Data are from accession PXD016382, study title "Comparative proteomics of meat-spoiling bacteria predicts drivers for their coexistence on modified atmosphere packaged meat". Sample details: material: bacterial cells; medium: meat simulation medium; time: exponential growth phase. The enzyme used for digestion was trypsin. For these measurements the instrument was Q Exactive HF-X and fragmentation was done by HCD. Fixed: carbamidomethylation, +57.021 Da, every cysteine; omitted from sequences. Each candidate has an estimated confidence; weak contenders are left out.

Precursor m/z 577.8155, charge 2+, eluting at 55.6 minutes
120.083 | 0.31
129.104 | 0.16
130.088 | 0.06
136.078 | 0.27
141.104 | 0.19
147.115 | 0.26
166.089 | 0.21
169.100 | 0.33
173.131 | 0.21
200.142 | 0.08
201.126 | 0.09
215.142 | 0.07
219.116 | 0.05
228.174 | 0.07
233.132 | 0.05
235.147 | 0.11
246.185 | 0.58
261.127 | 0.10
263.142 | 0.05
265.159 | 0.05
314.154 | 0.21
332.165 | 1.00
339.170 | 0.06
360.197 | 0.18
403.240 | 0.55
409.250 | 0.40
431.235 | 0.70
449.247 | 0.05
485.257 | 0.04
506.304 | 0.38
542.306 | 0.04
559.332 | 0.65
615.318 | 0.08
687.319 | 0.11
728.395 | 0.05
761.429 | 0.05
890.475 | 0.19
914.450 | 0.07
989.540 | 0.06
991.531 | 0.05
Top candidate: KGIYEGLEVF
Reliability: moderate, 65%
Lower-ranked matches: something unlisted [very low, 35%]
Measured neutral mass: 1153.616 Da
Fragment ions: {"166.089": "y(1)", "265.159": "y(2)", "761.429": "b(7)", "890.475": "b(8)", "989.540": "b(9)", "169.100": "b(2)-NH3", "120.083": "Imm-F", "136.078": "Imm-Y"}